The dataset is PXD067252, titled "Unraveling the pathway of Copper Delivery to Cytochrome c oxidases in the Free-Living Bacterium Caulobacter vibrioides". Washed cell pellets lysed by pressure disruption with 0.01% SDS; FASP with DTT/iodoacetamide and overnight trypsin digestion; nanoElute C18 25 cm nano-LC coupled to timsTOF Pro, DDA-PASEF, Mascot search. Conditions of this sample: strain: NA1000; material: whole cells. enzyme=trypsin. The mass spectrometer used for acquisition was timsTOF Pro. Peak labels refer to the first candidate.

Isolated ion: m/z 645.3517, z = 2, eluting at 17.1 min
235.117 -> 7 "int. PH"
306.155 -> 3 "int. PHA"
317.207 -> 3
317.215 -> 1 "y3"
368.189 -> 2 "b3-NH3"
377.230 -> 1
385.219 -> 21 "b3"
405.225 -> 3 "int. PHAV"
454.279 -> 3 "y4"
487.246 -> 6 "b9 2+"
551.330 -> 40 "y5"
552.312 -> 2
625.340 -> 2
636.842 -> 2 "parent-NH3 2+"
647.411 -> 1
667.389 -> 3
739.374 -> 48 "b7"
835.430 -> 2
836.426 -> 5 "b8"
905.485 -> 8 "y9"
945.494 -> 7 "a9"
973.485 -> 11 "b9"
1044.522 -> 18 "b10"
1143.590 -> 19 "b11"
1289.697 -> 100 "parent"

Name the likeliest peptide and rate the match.
- RLDPAADPHAVK, probability 0.99

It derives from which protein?
Phytoene/squalene synthase family protein (CCNA_02066, A0A0H3CB12), residues 136 to 147.

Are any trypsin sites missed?
The sequence shows 1: after R1.